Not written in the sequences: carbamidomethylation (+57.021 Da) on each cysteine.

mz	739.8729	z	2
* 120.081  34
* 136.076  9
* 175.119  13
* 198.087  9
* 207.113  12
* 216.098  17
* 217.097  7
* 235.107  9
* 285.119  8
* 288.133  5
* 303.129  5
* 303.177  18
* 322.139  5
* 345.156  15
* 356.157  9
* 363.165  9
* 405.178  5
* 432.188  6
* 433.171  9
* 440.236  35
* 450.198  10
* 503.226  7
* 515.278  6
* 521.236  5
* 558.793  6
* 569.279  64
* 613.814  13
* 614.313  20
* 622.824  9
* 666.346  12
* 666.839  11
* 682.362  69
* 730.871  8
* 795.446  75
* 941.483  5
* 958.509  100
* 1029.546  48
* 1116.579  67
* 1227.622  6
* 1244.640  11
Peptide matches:
1. FSQSAYLIEHQR, probability 99%
Chemical formula: C66H99N19O20 | Bonds covered: 10 of 11 | Precursor neutral mass: 1477.731 Da
Matched peaks:
mz,ion
120.08,immonium F
136.08,immonium Y
175.12,y1
198.09,SQ-H2O internal
207.11,a2
216.10,SQ internal
217.10,b2-H2O
235.11,b2
285.12,SQS-H2O internal
303.13,SQS internal
303.18,y2
322.14,SAY internal
345.16,b3-H2O
363.17,b3
432.19,b4-H2O
433.17,b4-NH3
440.24,y3
450.20,b4
503.23,b5-H2O
515.28,y8^2
521.24,b5
558.79,y9^2
569.28,y4
613.81,y10-H2O^2
614.31,y10-NH3^2
622.82,y10^2
682.36,y5
730.87,p-H2O^2
795.45,y6
941.48,y7-NH3
958.51,y7
1029.55,y8
1116.58,y9
1227.62,y10-NH3
1244.64,y10

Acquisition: Sampled organism(s): Homo sapiens. Note that fragmentation was by HCD.